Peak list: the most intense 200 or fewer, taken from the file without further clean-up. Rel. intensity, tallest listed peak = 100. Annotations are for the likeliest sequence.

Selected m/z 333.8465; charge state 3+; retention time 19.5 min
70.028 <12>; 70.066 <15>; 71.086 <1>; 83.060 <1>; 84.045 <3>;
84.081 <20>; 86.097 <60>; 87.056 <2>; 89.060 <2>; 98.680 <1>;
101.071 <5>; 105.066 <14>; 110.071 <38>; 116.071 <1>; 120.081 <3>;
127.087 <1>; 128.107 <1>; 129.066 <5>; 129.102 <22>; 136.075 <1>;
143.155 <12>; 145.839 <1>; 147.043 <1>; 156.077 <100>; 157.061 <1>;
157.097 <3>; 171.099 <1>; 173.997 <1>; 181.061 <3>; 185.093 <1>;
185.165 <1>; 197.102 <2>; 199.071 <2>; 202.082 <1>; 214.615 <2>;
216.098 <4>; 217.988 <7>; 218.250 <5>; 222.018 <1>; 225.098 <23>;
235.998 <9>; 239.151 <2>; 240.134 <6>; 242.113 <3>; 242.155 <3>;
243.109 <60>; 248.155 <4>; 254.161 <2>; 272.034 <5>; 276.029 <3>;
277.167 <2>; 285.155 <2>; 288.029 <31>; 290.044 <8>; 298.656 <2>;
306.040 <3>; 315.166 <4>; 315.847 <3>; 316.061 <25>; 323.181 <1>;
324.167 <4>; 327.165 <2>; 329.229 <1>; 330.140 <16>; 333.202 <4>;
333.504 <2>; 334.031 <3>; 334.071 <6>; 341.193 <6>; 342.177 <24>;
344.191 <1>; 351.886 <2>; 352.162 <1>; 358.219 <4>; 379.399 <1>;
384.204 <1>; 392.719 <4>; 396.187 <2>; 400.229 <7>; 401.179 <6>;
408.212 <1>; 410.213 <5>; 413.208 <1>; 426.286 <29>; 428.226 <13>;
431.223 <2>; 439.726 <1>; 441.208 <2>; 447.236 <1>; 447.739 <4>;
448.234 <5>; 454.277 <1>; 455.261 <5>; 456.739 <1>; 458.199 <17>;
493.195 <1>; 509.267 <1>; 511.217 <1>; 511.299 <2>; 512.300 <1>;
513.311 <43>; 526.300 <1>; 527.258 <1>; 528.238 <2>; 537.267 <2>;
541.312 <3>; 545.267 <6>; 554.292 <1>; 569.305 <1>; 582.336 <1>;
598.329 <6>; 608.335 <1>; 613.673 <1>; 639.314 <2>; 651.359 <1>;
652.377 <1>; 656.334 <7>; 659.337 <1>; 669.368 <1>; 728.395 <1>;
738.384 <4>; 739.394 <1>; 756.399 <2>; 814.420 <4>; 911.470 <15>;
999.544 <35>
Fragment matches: y1 = 156.077; Imm-L/I = 86.097; y2 = 243.109; Imm-H = 110.071; y3 = 342.177; y2-H2O = 225.098; Imm-K-NH3 = 84.081; y6 = 656.334; b5 = 545.267; Imm-Q = 101.071; y8-NH3²⁺ = 448.234; y4 = 455.261; y3-H2O = 324.167; y7²⁺ = 392.719; b2 = 216.098; y8-H2O²⁺ = 447.739; SNL internal = 315.166; Imm-Q-NH3 = 84.045; b5-NH3 = 528.238; y5²⁺ = 285.155; b4 = 431.223; Imm-N = 87.056; b3-NH3 = 327.165; y6-NH3 = 639.314; b2-NH3 = 199.071; y5 = 569.305; b5-H2O = 527.258; SN internal = 202.082; y7-NH3²⁺ = 384.204; b3 = 344.191
Peptide: SQKSNLVSH (confident, 99%)
Mods: none | Formula: C41H70N14O15 | Error: +3.2 ppm | Explained intensity: 44% | Protein: DNA-binding protein REPIN1 (REPIN1, Q9BWE0) | Protein positions: 497-505 | Order not fixed by the main ion series: S1-Q2

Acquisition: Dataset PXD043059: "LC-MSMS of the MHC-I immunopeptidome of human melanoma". Organism: Homo sapiens. The sample: extract: MHC class I immunoprecipitated peptides. Which protease was used? None; the peptides were measured undigested. The experiment used orbitrap as its mass spectrometer.